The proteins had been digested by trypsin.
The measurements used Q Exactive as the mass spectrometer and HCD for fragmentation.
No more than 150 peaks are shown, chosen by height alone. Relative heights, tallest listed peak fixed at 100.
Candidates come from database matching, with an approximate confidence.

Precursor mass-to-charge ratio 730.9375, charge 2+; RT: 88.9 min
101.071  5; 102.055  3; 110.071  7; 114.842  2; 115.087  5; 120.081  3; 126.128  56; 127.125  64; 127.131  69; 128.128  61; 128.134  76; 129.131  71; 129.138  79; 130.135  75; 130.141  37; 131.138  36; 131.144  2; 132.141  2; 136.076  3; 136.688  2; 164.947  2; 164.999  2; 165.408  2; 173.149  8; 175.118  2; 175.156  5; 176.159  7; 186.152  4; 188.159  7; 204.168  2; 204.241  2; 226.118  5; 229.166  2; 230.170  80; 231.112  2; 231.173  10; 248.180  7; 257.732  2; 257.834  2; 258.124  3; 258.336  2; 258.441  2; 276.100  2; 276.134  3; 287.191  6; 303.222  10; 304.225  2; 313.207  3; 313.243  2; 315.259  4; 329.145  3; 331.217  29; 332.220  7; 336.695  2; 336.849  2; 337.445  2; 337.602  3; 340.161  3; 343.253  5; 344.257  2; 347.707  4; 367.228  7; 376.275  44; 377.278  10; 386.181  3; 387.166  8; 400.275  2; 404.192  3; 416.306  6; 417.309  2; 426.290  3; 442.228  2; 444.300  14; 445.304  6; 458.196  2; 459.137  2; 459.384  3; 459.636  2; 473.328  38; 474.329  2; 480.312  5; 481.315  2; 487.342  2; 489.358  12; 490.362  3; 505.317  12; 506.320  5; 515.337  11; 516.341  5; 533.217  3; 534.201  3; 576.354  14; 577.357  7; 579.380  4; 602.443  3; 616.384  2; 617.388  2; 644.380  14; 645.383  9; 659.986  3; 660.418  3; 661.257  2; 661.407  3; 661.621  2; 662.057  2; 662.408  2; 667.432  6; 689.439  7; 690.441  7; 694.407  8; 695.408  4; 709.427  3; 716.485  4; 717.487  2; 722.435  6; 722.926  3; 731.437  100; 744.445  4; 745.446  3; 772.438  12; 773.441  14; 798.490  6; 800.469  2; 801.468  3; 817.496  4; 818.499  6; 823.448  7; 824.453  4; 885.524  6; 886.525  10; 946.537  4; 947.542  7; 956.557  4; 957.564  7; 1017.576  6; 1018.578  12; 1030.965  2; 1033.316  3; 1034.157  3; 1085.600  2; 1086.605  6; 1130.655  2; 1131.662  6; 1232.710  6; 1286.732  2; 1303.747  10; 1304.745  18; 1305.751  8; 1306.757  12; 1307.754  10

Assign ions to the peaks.
101.071 Q immonium, 102.055 E immonium, 126.128 tag reporter, 127.125 tag reporter, 127.131 tag reporter, 128.128 tag reporter, 128.134 tag reporter, 129.131 tag reporter, 129.138 tag reporter, 130.135 tag reporter, 130.141 tag reporter, 131.138 tag reporter, 131.144 tag reporter, 132.141 tag reporter 13C, 230.170 intact tag, 231.173 intact tag 13C, 303.222 a1, 304.225 a1 13C, 329.145 int. AEQ, 331.217 b1, 332.220 b1 13C, 376.275 y1, 377.278 y1 13C, 416.306 a2, 417.309 a2 13C, 426.290 b2-18, 442.228 int. IAEQ, 444.300 b2, 445.304 b2 13C, 487.342 a3, 505.317 y2, 506.320 y2 13C, 515.337 b3, 516.341 b3 13C, 576.354 y3, 577.357 y3 13C, 616.384 a4, 644.380 b4, 645.383 b4 13C, 689.439 y4, 744.445 a5, 745.446 a5 13C, 772.438 b5, 800.469 y5-17, 817.496 y5, 885.524 b6, 946.537 y6, 956.557 b7, 1017.576 y7, 1085.600 b8, 1130.655 y8

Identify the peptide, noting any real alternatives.
(tmt)-TIAEQLAEK(tmt) - 0.99

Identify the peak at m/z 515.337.
Peak m/z 515.337 -> b3: the first 3 residues (TIA), charge 1+.

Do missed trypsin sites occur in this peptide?
No, none.

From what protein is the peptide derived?
Probable ATP-dependent RNA helicase DDX46 (Ddx46, Q569Z5), residues 896 to 904.

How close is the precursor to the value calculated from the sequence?
Error -3.2 ppm vs. calculated m/z 730.9399.